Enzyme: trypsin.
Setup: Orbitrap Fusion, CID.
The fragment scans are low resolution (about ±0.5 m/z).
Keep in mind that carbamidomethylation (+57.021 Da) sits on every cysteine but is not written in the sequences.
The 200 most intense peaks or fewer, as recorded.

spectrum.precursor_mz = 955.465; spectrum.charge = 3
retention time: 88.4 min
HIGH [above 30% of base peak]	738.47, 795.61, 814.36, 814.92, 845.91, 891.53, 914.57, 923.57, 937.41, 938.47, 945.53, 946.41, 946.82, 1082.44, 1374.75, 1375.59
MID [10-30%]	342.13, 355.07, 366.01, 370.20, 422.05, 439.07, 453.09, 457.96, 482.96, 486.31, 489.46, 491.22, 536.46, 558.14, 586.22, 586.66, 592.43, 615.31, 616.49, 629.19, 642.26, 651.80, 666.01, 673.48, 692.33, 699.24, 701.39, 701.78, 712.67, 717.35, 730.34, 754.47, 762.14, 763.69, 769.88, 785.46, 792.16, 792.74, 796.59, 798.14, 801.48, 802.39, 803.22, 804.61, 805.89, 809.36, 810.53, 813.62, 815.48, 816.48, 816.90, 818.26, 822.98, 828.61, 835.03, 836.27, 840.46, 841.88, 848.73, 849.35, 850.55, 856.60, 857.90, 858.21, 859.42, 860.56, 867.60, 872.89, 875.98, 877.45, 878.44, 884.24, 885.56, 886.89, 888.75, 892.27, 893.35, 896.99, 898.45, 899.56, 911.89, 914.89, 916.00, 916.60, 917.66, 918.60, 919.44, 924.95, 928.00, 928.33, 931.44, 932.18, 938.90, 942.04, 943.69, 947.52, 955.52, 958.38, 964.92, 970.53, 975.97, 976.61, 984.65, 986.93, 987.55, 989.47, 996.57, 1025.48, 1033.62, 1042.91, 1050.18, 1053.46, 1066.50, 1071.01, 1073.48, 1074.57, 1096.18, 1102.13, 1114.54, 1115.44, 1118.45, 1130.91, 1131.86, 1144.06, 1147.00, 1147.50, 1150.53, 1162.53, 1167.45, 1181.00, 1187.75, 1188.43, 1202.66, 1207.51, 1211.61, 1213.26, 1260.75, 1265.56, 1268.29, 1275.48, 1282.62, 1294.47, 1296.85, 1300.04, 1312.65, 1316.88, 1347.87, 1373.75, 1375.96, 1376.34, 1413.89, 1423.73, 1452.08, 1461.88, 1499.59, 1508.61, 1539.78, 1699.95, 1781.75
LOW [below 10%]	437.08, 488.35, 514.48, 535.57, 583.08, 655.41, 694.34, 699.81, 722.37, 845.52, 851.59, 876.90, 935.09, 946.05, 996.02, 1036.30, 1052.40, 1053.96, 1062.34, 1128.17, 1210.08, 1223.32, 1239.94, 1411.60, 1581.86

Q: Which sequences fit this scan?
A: EALEEEPVLHLSDRDVTDDDAVALGR (prob. 99%)

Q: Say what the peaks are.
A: 1082.44 = b19++ or y20++ | 701.39 = y7+ or b6+ | 931.44 = y9+ | 816.48 = y8+ | 1211.61 = y22++ | 984.65 = y18++ | 1260.75 = b23++ or b11+ | 867.60 = b15++ | 586.22 = y6+ | 928.00 = y17++

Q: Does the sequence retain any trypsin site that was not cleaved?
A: 1: after R14.